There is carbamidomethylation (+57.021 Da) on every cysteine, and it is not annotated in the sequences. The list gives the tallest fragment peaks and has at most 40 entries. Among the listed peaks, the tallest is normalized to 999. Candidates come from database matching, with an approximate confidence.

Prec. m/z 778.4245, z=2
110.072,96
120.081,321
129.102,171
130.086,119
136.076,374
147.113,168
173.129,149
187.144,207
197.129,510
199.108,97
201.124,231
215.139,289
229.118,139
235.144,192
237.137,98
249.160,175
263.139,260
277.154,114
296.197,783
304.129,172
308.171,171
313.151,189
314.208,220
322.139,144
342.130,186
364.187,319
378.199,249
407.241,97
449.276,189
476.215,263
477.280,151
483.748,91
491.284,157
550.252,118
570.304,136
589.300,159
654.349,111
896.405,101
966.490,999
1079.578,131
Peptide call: ITVYIPSQYISSGK
Probability: 99%
Alternatives: -
Mods: none
Intensity explained: 75%
Bonds covered: 8 of 13
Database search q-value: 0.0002
Observed mass: 1554.834 Da
Order not shown by the fragments: I1-T2, P6-Q8, S11-G13
Fragment assignments: 129.102 [y1-H2O], 130.086 [y1-NH3], 136.076 [immonium Y], 147.113 [y1], 173.129 [TV-CO internal], 187.144 [a2], 197.129 [b2-H2O], 201.124 [TV internal], 215.139 [b2], 235.144 [VY-CO internal], 249.160 [YI-CO internal], 263.139 [VY internal], 277.154 [YI internal], 296.197 [b3-H2O], 313.151 [PSQ internal], 314.208 [b3], 364.187 [TVY internal], 378.199 [y4], 476.215 [PSQY internal], 483.748 [y9++], 491.284 [y5], 589.300 [PSQYI internal], 654.349 [y6], 966.490 [y9], 1079.578 [y10]

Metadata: The study covers Caenorhabditis elegans and Homo sapiens. Proteins were subjected to digestion with trypsin. Acquired on Q Exactive HF with HCD.